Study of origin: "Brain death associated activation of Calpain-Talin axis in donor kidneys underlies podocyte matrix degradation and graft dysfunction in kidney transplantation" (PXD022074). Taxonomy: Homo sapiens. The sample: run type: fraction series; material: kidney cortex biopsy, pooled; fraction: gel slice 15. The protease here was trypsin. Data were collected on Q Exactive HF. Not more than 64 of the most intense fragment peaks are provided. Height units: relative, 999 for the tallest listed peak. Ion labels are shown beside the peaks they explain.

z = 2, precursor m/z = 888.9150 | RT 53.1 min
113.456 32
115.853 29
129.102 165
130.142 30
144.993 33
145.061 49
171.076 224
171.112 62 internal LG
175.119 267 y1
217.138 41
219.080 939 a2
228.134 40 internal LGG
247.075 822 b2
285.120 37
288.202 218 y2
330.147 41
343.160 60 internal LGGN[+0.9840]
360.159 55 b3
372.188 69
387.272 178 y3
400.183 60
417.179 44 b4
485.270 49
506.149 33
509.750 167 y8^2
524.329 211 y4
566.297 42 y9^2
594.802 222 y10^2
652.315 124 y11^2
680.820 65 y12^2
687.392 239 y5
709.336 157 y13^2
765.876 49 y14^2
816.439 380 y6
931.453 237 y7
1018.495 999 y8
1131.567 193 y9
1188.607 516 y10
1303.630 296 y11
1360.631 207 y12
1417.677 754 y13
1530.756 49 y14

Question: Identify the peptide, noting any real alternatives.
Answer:
1. DMLGGN[+0.9840]GISDEYHVIR (prob. 99%)

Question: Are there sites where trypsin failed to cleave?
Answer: No site was missed.

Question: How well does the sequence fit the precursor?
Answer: Error in ppm: +0.3 (calculated m/z 888.9147).

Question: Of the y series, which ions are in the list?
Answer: y1, y2, y3, y4, y5, y6, y7, y8, y9, y10, y11, y12, y13 and y14.

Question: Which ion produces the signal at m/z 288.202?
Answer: That's y2 at m/z 288.202, in other words the last 2 residues (IR), charge 1+.